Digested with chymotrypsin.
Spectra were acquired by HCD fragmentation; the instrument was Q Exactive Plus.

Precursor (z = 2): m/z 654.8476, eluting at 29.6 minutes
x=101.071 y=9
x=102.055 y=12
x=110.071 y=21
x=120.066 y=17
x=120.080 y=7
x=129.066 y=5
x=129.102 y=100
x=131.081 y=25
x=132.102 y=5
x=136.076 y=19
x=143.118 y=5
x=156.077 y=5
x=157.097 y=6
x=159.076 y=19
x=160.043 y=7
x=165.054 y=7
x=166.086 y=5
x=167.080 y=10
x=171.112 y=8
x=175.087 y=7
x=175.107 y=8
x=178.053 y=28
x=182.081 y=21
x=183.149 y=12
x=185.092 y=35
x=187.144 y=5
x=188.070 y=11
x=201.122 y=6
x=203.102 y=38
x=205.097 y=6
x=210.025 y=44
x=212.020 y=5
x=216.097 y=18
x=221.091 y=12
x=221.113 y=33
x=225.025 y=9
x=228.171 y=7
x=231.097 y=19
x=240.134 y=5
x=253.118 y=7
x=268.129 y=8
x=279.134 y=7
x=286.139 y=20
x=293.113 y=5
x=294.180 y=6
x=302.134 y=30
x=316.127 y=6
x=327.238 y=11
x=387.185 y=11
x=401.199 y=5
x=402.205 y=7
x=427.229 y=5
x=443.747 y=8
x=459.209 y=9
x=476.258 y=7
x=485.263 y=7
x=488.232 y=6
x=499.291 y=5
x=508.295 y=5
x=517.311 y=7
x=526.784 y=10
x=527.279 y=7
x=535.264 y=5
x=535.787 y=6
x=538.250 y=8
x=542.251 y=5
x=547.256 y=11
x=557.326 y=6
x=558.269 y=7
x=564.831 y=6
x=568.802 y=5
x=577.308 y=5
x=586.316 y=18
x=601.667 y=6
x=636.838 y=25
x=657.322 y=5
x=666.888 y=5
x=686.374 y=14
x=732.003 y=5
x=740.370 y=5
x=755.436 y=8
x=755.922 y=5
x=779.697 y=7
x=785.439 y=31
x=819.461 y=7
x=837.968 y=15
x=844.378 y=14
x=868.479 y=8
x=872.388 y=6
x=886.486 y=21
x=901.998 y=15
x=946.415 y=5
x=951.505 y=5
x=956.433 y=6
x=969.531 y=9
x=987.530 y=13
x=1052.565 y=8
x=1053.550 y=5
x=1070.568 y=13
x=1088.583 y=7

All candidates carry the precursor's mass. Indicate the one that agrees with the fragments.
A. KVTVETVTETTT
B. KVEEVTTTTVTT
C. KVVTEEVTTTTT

KVVTEEVTTTTT, labeled C. Ion matches (b and y): 6 for A, 5 for B and 11 for C.

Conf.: near certain, 99%
Annotated peaks: y1 = 120.066, y2 = 221.113, b2 = 228.171, b3 = 327.238, b5 = 557.326, b6 = 686.374, b7 = 785.439, b8 = 886.486, b8²⁺ = 443.747, b9 = 987.530, b10 = 1088.583, y1-H2O = 102.055, y2-H2O = 203.102, b8-H2O = 868.479, b9-H2O = 969.531, b9-H2O²⁺ = 485.263, b10-H2O = 1070.568, b10-H2O²⁺ = 535.787, b11-H2O²⁺ = 586.316, internal VTEE = 459.209